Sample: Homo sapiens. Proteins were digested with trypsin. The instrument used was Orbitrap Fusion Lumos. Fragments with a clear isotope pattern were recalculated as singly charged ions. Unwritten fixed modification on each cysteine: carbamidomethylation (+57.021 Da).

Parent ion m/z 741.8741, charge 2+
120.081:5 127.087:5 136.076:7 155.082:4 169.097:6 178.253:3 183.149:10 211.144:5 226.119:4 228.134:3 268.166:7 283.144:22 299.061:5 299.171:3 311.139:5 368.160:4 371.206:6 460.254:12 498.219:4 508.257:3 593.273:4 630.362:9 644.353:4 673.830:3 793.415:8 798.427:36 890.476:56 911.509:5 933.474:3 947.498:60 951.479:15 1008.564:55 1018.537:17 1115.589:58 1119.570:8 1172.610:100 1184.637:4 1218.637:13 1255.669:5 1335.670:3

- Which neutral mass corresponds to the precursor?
  1481.734 Da, which is the difference m/z − 1.00728 multiplied by 2.

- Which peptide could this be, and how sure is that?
  FYGPAGPYGIFAGR[+10.0083], 99%

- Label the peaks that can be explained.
  1172.610 y12
947.498 y9
1115.589 y11
890.476 y8
283.144 a2
1018.537 y10
460.254 y4
630.362 y6
136.076 imm Y
169.097 internal PA
120.081 imm F
311.139 b2
127.087 internal GP-CO
368.160 b3
226.119 internal GPA
155.082 internal GP
593.273 b6
1335.670 y13